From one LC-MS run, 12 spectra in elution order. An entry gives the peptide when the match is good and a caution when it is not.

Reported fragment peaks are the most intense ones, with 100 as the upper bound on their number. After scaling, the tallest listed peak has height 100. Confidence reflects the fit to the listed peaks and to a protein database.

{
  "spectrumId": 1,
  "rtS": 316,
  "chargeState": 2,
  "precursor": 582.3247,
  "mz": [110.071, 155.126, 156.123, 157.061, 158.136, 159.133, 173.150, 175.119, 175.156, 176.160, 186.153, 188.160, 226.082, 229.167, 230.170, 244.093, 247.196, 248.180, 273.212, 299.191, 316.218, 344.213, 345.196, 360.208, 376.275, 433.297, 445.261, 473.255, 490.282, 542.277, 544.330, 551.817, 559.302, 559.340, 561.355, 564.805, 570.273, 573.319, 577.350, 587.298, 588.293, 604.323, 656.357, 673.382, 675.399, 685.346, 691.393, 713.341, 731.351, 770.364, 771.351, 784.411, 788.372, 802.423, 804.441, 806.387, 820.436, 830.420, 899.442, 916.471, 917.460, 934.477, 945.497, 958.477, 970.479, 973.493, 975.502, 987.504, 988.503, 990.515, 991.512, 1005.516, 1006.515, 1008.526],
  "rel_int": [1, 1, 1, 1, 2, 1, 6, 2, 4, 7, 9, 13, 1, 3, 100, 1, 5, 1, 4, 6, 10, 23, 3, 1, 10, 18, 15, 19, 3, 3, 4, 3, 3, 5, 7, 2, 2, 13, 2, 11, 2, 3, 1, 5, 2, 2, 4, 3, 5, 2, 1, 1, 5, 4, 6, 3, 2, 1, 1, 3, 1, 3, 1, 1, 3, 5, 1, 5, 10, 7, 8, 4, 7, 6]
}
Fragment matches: none
Top hit: no peptide assigned

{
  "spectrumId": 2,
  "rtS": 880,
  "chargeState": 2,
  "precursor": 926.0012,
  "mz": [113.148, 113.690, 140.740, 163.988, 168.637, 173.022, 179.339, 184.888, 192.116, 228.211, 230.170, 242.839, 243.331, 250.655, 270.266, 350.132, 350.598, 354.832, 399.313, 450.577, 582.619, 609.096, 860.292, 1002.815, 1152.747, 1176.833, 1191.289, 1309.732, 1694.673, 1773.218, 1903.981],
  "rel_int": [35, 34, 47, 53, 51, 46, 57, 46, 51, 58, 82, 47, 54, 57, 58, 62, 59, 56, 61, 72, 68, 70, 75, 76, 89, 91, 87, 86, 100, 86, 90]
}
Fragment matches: none
Top hit: unassigned

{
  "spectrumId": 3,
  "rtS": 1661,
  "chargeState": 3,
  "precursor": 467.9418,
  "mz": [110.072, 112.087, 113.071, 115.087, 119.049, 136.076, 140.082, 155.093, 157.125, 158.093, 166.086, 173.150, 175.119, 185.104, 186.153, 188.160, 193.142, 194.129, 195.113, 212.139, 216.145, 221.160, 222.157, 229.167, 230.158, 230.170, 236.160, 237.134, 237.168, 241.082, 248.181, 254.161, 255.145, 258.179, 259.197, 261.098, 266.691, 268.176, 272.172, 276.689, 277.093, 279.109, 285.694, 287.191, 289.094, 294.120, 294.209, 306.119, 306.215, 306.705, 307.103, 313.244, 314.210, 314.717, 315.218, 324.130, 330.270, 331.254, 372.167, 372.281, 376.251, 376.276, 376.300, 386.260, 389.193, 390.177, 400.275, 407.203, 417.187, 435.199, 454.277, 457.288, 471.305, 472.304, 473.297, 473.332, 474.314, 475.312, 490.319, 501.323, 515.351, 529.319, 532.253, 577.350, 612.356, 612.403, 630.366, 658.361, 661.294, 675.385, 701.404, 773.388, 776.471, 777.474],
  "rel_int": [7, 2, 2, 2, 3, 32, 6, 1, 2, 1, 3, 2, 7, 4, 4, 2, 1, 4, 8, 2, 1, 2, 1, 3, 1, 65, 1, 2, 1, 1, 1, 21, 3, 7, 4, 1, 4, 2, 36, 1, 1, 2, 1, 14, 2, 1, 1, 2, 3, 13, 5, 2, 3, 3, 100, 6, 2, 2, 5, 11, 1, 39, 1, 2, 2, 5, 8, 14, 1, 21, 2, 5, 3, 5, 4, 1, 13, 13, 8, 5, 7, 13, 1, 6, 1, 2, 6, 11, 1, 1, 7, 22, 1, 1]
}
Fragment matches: y1 +K(tmt) 376.276, y2^2 +R 266.691, y3^2 +P 315.218, b1 +(tmt)-G 287.191, b2 +I 400.275, b3 +E 529.319, b4 +E 658.361, b5 +D 773.388, y2-NH3 515.351, y2-NH3^2 258.179, y3-NH3 612.403, y3-NH3^2 306.705, a1 259.197, a2 372.281, a3 501.323, a4 630.366, precursor^2 701.404, immonium R-NH3 112.087, whole tag 230.170
Top hit: (tmt)-GIEEDPRK(tmt) - 0.95

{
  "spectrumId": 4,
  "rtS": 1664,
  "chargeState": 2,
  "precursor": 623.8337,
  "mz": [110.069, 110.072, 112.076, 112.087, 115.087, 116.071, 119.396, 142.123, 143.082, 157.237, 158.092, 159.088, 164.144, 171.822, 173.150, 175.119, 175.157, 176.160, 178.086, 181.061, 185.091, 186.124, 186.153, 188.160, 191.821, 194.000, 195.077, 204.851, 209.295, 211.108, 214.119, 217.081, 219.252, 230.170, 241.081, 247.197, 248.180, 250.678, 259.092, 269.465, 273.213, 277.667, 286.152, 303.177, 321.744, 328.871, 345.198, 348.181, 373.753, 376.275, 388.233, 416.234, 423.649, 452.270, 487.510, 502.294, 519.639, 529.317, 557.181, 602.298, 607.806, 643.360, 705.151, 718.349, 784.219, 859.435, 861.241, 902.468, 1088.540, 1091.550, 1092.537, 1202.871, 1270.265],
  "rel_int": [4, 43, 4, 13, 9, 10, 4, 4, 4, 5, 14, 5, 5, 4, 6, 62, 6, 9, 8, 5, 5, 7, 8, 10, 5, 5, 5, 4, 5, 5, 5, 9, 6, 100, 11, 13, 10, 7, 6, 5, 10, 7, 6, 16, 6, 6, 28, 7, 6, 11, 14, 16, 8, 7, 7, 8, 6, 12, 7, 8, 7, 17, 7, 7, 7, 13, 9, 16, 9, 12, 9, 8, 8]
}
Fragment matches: y1 +R 175.119, y3 +NV 388.233, y6 +NSE 718.349, y8 +AL 902.468, b1 +(tmt)-D 345.198, b2 +A 416.234, b3 +L 529.317, b4 +N 643.360, b6 +SE 859.435, y1-NH3 158.092, immonium R-NH3 112.087, whole tag 230.170
Top hit: (tmt)-DALNSENVR - 0.60; or anything else - 0.40

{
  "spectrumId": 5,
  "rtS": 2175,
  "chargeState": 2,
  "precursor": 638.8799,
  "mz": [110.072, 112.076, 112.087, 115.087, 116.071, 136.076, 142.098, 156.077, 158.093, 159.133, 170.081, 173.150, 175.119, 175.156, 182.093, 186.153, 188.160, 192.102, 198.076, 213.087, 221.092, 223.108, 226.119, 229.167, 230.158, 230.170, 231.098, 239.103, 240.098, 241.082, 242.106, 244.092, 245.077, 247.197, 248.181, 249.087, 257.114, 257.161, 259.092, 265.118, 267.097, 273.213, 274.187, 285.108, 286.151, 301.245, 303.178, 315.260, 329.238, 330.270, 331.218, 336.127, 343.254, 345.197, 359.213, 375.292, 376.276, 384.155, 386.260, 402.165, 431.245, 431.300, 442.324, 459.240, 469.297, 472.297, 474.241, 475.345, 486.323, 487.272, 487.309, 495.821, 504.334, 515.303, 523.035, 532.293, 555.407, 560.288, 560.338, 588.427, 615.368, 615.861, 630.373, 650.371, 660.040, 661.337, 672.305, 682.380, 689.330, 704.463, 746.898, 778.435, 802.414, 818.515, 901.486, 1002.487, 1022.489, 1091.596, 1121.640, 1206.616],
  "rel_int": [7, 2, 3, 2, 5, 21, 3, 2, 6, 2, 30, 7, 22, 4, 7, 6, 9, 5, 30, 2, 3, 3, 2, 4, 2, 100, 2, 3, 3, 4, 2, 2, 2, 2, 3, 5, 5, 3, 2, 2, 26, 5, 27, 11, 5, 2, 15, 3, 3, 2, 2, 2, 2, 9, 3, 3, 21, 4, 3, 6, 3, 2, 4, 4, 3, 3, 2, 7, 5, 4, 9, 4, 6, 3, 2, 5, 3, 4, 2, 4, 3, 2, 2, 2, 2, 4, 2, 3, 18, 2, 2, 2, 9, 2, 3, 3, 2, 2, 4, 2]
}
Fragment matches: y1 +K(tmt) 376.276, y2 +V 475.345, y3 +I 588.427, y5 +TE 818.515, b1 +(tmt)-D 345.197, b2 +N 459.240, b3 +T 560.288, b4 +E 689.330, b5 +I 802.414, b6 +V 901.486, b4-NH3 672.305, a2 431.245, a3 532.293, a4 661.337, whole tag 230.170
Top hit: (tmt)-DNTEIVK(tmt) - 0.70; or anything else - 0.30

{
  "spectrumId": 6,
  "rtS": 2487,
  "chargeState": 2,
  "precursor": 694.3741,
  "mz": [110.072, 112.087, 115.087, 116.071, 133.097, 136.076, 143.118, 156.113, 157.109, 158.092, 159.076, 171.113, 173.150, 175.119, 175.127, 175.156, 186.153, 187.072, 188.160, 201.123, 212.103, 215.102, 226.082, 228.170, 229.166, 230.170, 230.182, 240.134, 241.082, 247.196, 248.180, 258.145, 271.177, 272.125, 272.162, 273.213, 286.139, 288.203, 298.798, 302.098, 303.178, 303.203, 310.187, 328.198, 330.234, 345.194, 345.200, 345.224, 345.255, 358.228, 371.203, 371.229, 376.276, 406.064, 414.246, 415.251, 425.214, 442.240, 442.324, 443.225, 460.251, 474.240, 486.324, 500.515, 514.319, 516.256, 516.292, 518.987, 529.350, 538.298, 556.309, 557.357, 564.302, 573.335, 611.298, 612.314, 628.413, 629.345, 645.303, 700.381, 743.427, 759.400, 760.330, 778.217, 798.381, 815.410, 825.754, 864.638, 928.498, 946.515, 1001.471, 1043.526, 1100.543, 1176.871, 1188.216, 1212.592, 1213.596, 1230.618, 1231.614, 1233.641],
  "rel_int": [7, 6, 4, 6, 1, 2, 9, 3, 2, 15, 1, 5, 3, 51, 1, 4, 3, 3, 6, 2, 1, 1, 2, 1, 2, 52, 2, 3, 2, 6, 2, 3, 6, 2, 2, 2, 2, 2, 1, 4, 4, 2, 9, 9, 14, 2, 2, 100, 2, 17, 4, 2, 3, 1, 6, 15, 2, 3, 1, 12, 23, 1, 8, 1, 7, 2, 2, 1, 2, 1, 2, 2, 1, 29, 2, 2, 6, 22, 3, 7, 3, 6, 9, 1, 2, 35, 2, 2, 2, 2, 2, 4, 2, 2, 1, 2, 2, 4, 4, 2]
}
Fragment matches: y1 +R 175.119, y2 +L 288.203, y5 +IQV 628.413, b1 +(tmt)-D 345.200, b3 +NG 516.256, b4 +E 645.303, b5 +D 760.330, b7 +IQ 1001.471, b8 +V 1100.543, y1-H2O 157.109, y1-NH3 158.092, y2-NH3 271.177, immonium R-NH3 112.087, whole tag 230.170
Top hit: (tmt)-DNGEDIQVLR - 0.85; or anything else - 0.15
Probable co-eluting peptide: (tmt)-QGVDADINGLR (2+, m/z 693.88): y3 345.224, b2 415.251, b3 514.319, b4 629.345, b5 700.381, b6 815.410, b7 928.498

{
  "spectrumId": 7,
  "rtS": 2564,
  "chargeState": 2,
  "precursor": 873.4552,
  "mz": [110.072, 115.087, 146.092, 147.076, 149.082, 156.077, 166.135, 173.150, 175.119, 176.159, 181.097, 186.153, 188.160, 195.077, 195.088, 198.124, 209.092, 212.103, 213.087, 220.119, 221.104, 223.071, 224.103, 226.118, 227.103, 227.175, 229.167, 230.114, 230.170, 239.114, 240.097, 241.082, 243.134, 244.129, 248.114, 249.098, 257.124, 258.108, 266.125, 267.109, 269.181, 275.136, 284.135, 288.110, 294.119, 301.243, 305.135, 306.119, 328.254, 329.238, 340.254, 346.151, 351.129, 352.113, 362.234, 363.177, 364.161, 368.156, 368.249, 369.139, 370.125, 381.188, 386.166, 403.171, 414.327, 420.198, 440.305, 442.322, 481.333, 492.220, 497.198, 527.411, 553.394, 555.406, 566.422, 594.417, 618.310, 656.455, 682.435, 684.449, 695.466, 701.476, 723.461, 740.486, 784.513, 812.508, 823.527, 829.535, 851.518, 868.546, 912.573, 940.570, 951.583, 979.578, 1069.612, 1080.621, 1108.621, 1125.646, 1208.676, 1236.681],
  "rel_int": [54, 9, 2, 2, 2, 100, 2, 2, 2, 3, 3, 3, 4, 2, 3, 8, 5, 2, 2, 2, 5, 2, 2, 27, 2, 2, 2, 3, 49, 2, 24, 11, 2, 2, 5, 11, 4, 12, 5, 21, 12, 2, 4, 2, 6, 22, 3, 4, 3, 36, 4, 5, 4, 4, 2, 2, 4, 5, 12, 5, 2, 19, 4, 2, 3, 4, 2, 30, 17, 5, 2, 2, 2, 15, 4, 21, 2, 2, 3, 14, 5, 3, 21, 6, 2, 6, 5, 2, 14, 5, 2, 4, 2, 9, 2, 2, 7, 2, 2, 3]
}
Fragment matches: none
Top hit: none found

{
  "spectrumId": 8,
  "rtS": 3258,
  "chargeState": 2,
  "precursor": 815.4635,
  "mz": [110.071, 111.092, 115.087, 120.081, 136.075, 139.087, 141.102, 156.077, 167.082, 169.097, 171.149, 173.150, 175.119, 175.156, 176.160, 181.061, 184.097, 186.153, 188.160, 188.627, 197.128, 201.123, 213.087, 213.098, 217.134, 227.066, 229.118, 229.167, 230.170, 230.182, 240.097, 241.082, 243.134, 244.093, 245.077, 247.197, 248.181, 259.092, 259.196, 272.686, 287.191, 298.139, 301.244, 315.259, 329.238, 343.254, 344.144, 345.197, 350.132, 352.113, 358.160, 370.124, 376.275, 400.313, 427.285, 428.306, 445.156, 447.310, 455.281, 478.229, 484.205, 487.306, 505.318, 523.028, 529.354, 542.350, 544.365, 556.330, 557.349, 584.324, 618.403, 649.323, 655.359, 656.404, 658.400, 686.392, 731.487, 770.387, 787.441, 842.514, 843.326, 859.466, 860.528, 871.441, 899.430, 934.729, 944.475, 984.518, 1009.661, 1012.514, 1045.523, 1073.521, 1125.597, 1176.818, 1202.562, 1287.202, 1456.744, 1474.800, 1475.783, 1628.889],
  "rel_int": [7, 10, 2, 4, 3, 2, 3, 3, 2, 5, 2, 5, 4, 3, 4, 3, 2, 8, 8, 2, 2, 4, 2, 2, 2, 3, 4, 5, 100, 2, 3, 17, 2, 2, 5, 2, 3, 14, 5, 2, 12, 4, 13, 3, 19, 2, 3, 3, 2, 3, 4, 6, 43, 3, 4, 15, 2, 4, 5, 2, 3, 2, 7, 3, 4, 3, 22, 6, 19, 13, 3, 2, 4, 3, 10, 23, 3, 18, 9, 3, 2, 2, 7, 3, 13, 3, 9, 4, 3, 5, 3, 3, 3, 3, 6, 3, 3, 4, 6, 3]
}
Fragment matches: y1 +K(tmt) 376.275, y2 +E 505.318, y3 +L 618.403, y4 +L 731.487, y5 +E 860.528, b1 +(tmt)-G 287.191, b3 +PA 455.281, b4 +E 584.324, b5 +A 655.359, b6 +D 770.387, b7 +E 899.430, b8 +L 1012.514, b9 +L 1125.597, y2-H2O 487.306, y5-H2O 842.514, a1 259.196, a3 427.285, a4 556.330, a8 984.518, internal PAE 298.139, internal DEL 358.160, internal EADE 445.156, internal PAEAD 484.205, whole tag 230.170
Top hit: (tmt)-GPAEADELLEK(tmt) - 0.98

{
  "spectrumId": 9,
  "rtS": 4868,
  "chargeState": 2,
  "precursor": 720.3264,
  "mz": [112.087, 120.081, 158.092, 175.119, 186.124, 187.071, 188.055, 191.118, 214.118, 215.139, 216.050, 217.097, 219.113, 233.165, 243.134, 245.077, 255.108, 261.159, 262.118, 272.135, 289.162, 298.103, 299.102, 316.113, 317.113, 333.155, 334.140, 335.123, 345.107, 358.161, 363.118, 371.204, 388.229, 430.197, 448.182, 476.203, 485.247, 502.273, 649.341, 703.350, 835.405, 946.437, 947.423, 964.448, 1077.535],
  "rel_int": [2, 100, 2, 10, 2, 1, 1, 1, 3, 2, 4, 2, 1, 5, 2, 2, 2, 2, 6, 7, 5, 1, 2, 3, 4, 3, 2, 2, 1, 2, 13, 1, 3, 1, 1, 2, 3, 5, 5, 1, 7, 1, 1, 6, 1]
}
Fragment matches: none
Top hit: no confident match

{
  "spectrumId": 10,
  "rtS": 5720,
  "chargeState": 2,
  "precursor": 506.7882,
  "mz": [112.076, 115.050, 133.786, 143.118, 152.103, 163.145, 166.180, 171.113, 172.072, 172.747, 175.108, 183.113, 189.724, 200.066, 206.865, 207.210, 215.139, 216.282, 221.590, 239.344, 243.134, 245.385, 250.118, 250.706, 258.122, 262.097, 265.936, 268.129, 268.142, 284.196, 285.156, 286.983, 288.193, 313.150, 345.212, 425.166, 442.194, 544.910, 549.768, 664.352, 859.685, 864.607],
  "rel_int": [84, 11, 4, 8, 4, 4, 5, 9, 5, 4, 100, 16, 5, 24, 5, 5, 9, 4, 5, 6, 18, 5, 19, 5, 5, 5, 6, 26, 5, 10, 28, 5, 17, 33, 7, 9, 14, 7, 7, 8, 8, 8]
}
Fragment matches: none
Top hit: no peptide assigned

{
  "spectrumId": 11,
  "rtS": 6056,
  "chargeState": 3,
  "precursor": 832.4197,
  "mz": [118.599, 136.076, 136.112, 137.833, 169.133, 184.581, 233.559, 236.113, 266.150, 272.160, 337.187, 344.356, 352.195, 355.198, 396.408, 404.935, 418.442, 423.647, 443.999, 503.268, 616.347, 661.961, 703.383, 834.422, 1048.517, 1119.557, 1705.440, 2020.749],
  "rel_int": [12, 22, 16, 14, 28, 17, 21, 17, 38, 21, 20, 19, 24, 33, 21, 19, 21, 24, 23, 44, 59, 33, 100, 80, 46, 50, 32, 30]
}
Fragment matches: b3 +(tmt)-TGD 503.268, b4 +L 616.347, b5 +S 703.383, b6 +M 834.422, b8 +VD 1048.517, b9 +A 1119.557, internal SAL 272.160, internal PVSA 355.198, immonium Y 136.076
Top hit: (tmt)-TGDLSMVDAIEADGYEPVSALI - 0.90

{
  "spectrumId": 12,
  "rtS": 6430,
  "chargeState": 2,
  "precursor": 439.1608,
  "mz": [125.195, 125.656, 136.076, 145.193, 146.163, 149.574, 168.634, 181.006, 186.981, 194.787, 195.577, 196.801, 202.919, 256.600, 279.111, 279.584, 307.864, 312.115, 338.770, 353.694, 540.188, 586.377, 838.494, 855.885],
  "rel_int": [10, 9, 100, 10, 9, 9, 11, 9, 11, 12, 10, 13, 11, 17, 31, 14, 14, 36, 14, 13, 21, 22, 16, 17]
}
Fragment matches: none
Top hit: unknown

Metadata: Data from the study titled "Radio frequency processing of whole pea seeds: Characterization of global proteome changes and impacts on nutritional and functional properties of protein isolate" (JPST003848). The sample originates from Lathyrus oleraceus subsp. oleraceus. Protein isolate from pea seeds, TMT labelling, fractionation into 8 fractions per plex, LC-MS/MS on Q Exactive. Sample conditions: material: seed protein isolate. Enzyme: trypsin. Acquisition: HCD on Q Exactive.